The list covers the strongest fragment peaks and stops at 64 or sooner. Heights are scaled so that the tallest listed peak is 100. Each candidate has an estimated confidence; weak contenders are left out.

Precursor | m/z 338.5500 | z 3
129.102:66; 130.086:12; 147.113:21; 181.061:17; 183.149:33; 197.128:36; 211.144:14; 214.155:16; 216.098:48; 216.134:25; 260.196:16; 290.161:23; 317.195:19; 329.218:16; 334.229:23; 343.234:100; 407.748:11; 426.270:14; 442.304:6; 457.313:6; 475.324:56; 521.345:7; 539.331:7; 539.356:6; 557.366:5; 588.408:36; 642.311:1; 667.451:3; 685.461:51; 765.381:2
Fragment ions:
m/z 147.113: y1
m/z 260.196: y2
m/z 475.324: y4
m/z 588.408: y5
m/z 685.461: y6
m/z 343.234: y6^2
m/z 216.098: b2
m/z 129.102: y1-H2O
m/z 130.086: y1-NH3
m/z 457.313: y4-H2O
m/z 667.451: y6-H2O
m/z 334.229: y6-H2O^2
m/z 183.149: internal IP-CO
m/z 211.144: internal IP
m/z 216.134: internal SK
m/z 329.218: internal LSK
m/z 426.270: internal PLSK
m/z 442.304: internal LSKI
m/z 539.356: internal PLSKI
Proposed peptide: SQIPLSKIK
Reliability: 99%
Other contenders: none
PTMs: none | Chemical formula: C46H84N12O13 | Explained intensity: 79% | Bond coverage: 6 of 8 | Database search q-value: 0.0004 | Taxon: Homo sapiens | Observed mass: 1012.628 Da | Residues the ladder does not order: S1-Q2, S6-K7

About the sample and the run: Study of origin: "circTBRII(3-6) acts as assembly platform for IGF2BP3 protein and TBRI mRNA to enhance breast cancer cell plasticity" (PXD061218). Organism of origin: Homo sapiens. Sample conditions: strain: MDA-MB-231; material: cell lysate; extract: RNA pull-down with biotinylated antisense probe, on-bead tryptic digest. Proteins were proteolysed with trypsin. Fragmentation was carried out by HCD, with Orbitrap Exploris 480 as the instrument.